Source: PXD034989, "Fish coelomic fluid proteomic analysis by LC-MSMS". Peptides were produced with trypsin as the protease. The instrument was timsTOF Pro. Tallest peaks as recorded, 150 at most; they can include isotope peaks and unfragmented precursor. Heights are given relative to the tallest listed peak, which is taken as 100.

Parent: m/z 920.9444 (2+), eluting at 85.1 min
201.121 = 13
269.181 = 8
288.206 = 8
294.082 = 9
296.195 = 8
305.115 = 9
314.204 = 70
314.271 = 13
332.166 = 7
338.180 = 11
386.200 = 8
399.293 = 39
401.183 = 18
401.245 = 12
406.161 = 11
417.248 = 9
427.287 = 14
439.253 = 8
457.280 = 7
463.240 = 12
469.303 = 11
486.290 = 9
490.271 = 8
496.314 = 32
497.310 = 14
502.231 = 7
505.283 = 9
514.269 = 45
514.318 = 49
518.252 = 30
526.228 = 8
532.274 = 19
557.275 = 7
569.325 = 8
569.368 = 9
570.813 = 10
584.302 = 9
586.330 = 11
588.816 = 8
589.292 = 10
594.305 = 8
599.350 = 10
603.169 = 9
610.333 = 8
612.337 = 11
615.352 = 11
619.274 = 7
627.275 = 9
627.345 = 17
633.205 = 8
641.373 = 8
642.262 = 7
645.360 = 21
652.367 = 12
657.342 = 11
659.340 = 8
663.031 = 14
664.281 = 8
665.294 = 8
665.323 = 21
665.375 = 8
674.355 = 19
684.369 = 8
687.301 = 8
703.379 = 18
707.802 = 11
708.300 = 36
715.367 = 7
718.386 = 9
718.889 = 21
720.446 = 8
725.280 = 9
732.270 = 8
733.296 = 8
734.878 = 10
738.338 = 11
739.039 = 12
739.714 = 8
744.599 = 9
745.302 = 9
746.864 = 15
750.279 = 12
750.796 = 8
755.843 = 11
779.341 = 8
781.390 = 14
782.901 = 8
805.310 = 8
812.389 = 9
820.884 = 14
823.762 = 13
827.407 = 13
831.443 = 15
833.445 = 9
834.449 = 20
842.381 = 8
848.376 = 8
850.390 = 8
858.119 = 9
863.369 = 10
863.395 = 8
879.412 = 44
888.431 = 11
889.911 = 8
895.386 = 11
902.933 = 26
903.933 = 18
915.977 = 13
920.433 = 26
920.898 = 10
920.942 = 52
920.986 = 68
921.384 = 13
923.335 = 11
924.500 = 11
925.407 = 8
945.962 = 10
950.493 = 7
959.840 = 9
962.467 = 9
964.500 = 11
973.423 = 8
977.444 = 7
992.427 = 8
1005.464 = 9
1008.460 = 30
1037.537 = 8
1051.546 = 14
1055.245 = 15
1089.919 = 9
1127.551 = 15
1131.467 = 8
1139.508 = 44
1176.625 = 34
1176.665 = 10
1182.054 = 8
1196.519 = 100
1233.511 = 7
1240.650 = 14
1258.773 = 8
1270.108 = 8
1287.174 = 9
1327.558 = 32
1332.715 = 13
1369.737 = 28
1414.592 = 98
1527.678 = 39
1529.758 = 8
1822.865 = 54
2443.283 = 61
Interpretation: SLLISMGMEDVFNEQK (confidence 99%)
Modifications: none | Formula: C79H129N19O27S2 | Calculated monoisotopic mass: 1839.8747 Da | Error: -0.2 ppm | Explained intensity: 34% | Cleavages seen: 10 of 15 | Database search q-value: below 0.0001 | Order not fixed by the main ion series: S1-L2, D10-V11, N13-K16
Interpreted peaks: 518.252 = y4, 665.323 = y5, 879.412 = y7, 1008.460 = y8, 1139.508 = y9, 1196.519 = y10, 1327.558 = y11, 664.281 = y11 2+, 1414.592 = y12, 707.802 = y12 2+, 1527.678 = y13, 820.884 = y14 2+, 201.121 = b2, 314.204 = b3, 427.287 = b4, 514.318 = b5, 645.360 = b6, 962.467 = b9, 386.200 = y3-H2O, 296.195 = b3-H2O, 496.314 = b5-H2O, 627.345 = b6-H2O, 684.369 = b7-H2O, 399.293 = a4, 920.942 = precursor 2+